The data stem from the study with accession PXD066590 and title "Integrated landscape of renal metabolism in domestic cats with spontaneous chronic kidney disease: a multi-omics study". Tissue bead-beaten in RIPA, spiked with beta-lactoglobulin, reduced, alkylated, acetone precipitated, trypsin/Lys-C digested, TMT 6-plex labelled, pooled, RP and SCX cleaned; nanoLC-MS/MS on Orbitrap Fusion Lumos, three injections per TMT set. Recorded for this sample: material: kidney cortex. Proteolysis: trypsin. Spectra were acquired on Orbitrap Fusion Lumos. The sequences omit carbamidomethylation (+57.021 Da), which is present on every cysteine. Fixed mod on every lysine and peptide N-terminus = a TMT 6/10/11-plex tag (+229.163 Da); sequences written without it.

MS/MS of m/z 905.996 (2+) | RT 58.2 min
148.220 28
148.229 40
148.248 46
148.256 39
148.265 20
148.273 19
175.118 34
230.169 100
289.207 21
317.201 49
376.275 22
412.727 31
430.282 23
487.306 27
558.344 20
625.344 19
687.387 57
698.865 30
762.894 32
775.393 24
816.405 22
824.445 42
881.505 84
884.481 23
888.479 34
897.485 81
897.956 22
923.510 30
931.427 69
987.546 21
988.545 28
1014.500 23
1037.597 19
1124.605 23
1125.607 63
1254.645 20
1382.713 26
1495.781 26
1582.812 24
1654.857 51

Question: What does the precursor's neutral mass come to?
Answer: Mass (neutral) 1809.977 Da, computed as (m/z − 1.00728) × 2.

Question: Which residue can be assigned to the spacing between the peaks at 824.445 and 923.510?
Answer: Difference 99.065, in line with valine (V) (residue mass 99.068).

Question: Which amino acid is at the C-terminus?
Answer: Arginine, i.e. R.

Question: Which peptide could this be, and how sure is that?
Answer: SLGAEHVLTEEQLR, probability 0.99

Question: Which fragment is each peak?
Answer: y1 at 175.118 | tag ion at 230.169 | a1 at 289.207 | b1 at 317.201 | b2 at 430.282 | b3 at 487.306 | b4 at 558.344 | b5 at 687.387 | y6 at 775.393 | b6 at 824.445 | y7 at 888.479 | p-NH3 2+ at 897.485 | b7 at 923.510 | y8 at 987.546 | y9 at 1124.605

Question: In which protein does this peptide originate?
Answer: Enoyl-[acyl-carrier-protein] reductase, mitochondrial (MECR, A0ABI8A2T1), residues 230 to 243.

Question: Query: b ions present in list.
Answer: b1, b2, b3, b4, b5, b6 and b7.

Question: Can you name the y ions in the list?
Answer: y1, y6, y7, y8 and y9.

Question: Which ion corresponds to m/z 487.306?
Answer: m/z 487.306 is labelled b3, which refers to the first 3 residues (SLG), charge 1+.